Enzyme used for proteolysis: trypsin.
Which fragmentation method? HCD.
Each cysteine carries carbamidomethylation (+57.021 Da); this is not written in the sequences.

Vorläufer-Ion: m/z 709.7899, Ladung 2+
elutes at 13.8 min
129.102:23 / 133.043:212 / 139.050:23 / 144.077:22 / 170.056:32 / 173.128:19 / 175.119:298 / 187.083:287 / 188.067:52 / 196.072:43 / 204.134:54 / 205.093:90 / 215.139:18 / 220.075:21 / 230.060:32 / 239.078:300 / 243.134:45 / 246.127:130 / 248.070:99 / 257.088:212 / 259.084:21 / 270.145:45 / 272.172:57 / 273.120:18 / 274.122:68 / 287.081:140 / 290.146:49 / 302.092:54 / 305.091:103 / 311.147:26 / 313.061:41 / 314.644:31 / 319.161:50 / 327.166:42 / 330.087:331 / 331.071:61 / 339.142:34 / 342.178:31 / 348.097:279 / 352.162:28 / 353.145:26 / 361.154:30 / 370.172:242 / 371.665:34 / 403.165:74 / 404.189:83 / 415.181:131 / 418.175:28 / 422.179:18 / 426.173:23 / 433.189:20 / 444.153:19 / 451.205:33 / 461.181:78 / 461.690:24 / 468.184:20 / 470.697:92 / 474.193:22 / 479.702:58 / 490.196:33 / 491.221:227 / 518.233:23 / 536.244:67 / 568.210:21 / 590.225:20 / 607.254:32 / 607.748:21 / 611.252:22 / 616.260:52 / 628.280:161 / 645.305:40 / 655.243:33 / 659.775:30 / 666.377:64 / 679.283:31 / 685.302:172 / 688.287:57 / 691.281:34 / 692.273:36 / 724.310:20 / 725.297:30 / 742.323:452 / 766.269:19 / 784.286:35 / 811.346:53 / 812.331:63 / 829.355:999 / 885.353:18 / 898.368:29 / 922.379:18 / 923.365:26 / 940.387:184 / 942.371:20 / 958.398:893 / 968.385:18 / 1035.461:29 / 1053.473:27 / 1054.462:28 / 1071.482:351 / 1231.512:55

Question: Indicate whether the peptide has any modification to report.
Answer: Yes. Modification entry: carbamylation on the N-terminus.

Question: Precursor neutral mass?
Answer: A neutral mass of 1417.565 Da follows from (m/z − 1.00728) × 2.

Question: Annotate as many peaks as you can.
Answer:
133.04 immonium C(cam)
170.06 b2-H2O
175.12 y1
188.07 b2
215.14 int LE-CO
220.08 int SC-CO
230.06 int SC-H2O
243.13 int LE
246.13 int CL-CO
248.07 int SC
273.12 y2-NH3
274.12 int CL
290.15 y2
330.09 b3-H2O
339.14 int HSN
348.10 b3
361.15 int SCL
371.67 y7²⁺
403.17 int CLE
404.19 y3
415.18 y8²⁺
433.19 a4
461.18 b4
470.70 y9-H2O²⁺
474.19 y4-NH3
479.70 y9²⁺
490.20 int SCLE
491.22 y4
536.24 y10²⁺
590.23 b5
607.25 y11-H2O²⁺
607.75 y11-NH3²⁺
611.25 y5-NH3
616.26 y11²⁺
628.28 y5
659.78 y12²⁺
685.30 y6
724.31 y7-H2O
725.30 y7-NH3
742.32 y7
811.35 y8-H2O
812.33 y8-NH3
829.36 y8
940.39 y9-H2O
958.40 y9
1053.47 y10-H2O
1054.46 y10-NH3
1071.48 y10
1231.51 y11

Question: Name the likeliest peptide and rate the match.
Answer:
1) (carb)-GSCLESGGHSNDR	99%